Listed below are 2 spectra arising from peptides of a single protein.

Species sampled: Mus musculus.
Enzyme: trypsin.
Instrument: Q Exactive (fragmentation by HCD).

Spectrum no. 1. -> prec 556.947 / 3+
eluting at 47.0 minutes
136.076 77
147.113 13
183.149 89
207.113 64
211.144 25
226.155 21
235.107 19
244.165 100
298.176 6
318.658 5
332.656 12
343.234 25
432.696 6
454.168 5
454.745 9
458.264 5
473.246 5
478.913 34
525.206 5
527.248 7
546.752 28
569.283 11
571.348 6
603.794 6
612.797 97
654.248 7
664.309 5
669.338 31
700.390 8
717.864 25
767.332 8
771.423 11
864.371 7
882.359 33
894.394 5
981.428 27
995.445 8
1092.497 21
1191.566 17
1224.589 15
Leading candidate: YAPISGGDHAEIDVPK
Assignment confidence: 99%
Also possible: none found
Annotation: {"y1": 147.11, "y2": 244.17, "y3": 343.23, "y4": 458.26, "y5": 571.35, "y6": 700.39, "y7": 771.42, "y8++": 454.75, "y11++": 569.28, "y12": 1224.59, "y12++": 612.80, "y13++": 669.34, "y14++": 717.86, "y14+++": 478.91, "b2": 235.11, "y2-H2O": 226.16, "y12-H2O++": 603.79, "a2": 207.11, "PI-CO internal": 183.15, "PI internal": 211.14, "PIS internal": 298.18, "PISGGD internal": 527.25, "immonium Y": 136.08}

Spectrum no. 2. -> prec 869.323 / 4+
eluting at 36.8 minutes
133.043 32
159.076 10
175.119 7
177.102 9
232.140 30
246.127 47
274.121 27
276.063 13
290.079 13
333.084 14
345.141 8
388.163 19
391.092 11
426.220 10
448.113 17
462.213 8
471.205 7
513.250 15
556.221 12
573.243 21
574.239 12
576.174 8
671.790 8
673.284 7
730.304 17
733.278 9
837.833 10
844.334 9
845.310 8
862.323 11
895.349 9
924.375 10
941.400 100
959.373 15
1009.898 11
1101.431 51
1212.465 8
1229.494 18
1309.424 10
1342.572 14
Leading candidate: C[Carbamidomethyl]LNGQC[Carbamidomethyl]EC[Carbamidomethyl]DDGFTGADC[Carbamidomethyl]GDLQC[Carbamidomethyl]PNGC[Carbamidomethyl]SGHGR
Assignment confidence: 99%
Also possible: none found
Annotation: {"y1": 175.12, "y2": 232.14, "y4": 426.22, "y5": 513.25, "y6": 673.28, "y7": 730.30, "y9": 941.40, "y9++": 471.21, "y10": 1101.43, "y11": 1229.49, "y12": 1342.57, "y12++": 671.79, "y15++": 837.83, "y16++": 895.35, "y18++": 959.37, "y19++": 1009.90, "b2": 274.12, "b3": 388.16, "b5": 573.24, "b6": 733.28, "b7": 862.32, "b11": 1309.42, "y9-NH3": 924.38, "y11-NH3": 1212.47, "b5-NH3": 556.22, "a1": 133.04, "a2": 246.13, "TG internal": 159.08, "C[Carbamidomethyl]D internal": 276.06, "C[Carbamidomethyl]E internal": 290.08, "DC[Carbamidomethyl]G internal": 333.08, "TGAD internal": 345.14, "C[Carbamidomethyl]DD internal": 391.09, "C[Carbamidomethyl]DDG internal": 448.11}

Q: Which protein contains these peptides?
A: Tenascin (Tnc, Q80YX1).